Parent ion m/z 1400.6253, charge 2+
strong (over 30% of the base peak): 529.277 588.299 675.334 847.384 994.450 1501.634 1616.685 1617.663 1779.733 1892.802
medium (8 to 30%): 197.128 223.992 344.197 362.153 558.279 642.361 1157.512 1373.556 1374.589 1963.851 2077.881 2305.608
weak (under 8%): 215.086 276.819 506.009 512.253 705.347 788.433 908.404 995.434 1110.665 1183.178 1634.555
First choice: MTFPVFNALYDGASEYFGDSPSQEK
Posterior probability: 90%
PTMs: none
Elemental formula: C127H178N28O42S
Explained intensity: 82%
Bonds covered: 11 of 24
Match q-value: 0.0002
From protein: Uncharacterized protein (NVIE_013660, A0A060HJZ5)
Species: Nitrososphaera viennensis
Residues whose order the peaks leave open: M1-F6, G12-E15, G18-D19, P21-K25
What each peak is: 1779.73 (y16+), 675.33 (y6+), 1501.63 (y14+), 588.30 (y5+), 847.38 (y8+), 1892.80 (y17+), 529.28 (internal PVFNA), 1616.69 (y15+), 994.45 (y9+), 344.20 (internal FPV), 642.36 (internal PVFNAL), 362.15 (b3-H2O+), 1963.85 (y18+), 2077.88 (y19+), 197.13 (internal PV), 558.28 (b5-H2O+), 1157.51 (y10+), 705.35 (b6-H2O+), 215.09 (b2-H2O+)

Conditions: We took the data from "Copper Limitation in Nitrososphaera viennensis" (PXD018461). The sample derives from Nitrososphaera viennensis EN76. Sample details: strain: EN76; material: cells; treatment: copper limitation (TETA chelator); time: 13 days; extract: TRIzol protein extract. The protease here was trypsin. Run on Q Exactive Plus. Where isotope peaks gave a fragment's charge, it was converted to its singly charged m/z.